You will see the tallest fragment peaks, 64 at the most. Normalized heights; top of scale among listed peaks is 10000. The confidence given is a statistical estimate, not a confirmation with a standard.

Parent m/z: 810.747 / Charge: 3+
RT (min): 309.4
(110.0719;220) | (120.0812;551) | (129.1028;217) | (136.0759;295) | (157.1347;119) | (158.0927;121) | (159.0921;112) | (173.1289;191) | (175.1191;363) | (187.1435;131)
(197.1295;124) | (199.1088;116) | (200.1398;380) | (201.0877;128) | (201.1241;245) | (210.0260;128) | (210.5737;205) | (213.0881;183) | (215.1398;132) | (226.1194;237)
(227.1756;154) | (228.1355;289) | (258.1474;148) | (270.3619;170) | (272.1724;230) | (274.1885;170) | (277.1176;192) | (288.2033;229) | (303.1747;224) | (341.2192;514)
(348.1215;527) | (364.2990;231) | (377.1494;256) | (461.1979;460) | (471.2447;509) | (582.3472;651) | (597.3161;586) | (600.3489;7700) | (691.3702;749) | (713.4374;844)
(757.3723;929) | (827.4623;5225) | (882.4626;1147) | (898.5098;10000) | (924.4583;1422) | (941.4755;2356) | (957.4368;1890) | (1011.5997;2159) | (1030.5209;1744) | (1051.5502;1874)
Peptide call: NLLM[Oxidation]DPQIAEM[Oxidation]MLANIPSLQR (55%); or NLLM[Oxidation]DPQIAEMM[Oxidation]LANIPSLQR (45%)
The doubt is over which residue is modified.
Precursor neutral mass: 2429.219 Da
Ions assigned under the best match:
m/z 158.0927: y_1-17
m/z 173.1289: SL-28 internal
m/z 175.1191: y_1
m/z 200.1398: a_2
m/z 201.0877: AE internal
m/z 201.1241: SL internal
m/z 213.0881: DP internal
m/z 226.1194: PQ internal
m/z 227.1756: LL internal
m/z 228.1355: b_2
m/z 303.1747: y_2
m/z 341.2192: b_3
m/z 348.1215: AEM[Oxidation] internal
m/z 582.3472: y_5-18
m/z 600.3489: y_5
m/z 713.4374: y_6
m/z 827.4623: y_7
m/z 898.5098: y_8
m/z 924.4583: b_8-17
m/z 941.4755: b_8
m/z 1011.5997: y_9

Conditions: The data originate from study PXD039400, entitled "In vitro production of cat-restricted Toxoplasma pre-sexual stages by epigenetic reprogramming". Organisms in this study: Homo sapiens and Toxoplasma gondii RH. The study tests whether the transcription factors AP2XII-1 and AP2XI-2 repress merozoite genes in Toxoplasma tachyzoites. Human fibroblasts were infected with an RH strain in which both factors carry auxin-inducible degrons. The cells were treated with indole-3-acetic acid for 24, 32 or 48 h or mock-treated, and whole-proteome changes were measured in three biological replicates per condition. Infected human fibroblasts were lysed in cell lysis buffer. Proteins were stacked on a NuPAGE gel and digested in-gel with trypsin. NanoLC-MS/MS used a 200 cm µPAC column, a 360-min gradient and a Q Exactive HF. Experimental condition: strain: RH AP2XII-1 mAID / AP2XI-2 mAID; material: infected human foreskin fibroblast cells; genotype: AP2XII-1 and AP2XI-2 conditional double knockdown (auxin-inducible degron); treatment: indole-3-acetic acid (AP2 depletion); time: 48 h; medium: DMEM with 10% fetal bovine serum. The enzyme used for digestion was trypsin. Measurements were performed with Q Exactive HF as the instrument.